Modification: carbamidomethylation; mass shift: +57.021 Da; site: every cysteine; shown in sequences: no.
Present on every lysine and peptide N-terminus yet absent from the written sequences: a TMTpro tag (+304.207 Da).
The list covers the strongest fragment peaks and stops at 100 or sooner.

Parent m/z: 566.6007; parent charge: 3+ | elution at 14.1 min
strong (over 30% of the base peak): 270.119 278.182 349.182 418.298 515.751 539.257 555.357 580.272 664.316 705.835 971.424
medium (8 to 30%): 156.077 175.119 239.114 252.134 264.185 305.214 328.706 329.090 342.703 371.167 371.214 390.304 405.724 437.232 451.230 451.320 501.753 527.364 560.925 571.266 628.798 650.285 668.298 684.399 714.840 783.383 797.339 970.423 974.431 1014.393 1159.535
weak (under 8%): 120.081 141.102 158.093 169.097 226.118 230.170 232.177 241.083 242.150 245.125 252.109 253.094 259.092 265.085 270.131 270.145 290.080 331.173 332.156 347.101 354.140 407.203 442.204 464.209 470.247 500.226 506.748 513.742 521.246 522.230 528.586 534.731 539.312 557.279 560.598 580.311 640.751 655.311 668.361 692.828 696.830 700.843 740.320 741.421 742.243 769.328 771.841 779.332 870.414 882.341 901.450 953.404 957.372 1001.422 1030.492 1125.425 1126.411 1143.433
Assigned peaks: y2+ (270.12); y3+ (371.17); y4+ (442.20); y5+ (539.26); y5++ (270.13); y6+ (668.30); y7+ (797.34); y8+ (957.37); y9+ (1014.39); y10+ (1143.43); y11++ (640.75); b1+ (418.30); b2+ (555.36); b2++ (278.18); b3+ (684.40); b3++ (342.70); b4+ (741.42); b4++ (371.21); b5+ (901.45); b5++ (451.23); b6+ (1030.49); b6++ (515.75); b7+ (1159.54); b7++ (580.27); b8++ (628.80); b9++ (664.32); b10++ (714.84); y2-H2O+ (252.11); y2-NH3+ (253.09); y3-NH3+ (354.14); y5-H2O+ (521.25); y5-NH3+ (522.23); y6-H2O+ (650.29); y7-H2O+ (779.33); y10-H2O+ (1125.43); y10-NH3+ (1126.41); b6-H2O++ (506.75); b7-H2O++ (571.27); b9-H2O++ (655.31); b10-H2O++ (705.84); a1+ (390.30); a2+ (527.36); p-H2O+++ (560.60); p-NH3+++ (560.93); internal PA-CO (141.10); internal PA (169.10); internal TH (239.11); internal EE-H2O (241.08); internal PAT-H2O (252.13); internal EE (259.09); internal PAT (270.15); internal CE (290.08); internal EGC-H2O (329.09); internal EGC (347.10); internal PATH (407.20); cleaved tag (305.21)
Ranking:
#1 IHEGCEEPATHN [confident, 99%]
Monoisotopic mass: 1696.7800 Da; Neutral mass: 1696.780 Da; Stretches of unproven order: H11-N12

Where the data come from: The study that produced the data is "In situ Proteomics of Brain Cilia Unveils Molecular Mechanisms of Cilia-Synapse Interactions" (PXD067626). Taxonomy: Mus musculus. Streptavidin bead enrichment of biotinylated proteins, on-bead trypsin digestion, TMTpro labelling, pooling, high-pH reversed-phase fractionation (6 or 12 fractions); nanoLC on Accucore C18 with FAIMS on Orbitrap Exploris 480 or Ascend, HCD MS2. Conditions of this sample: extract: streptavidin-enriched biotinylated proteins; fraction: fraction 1. The digestion used trypsin. Fragmentation mode: HCD.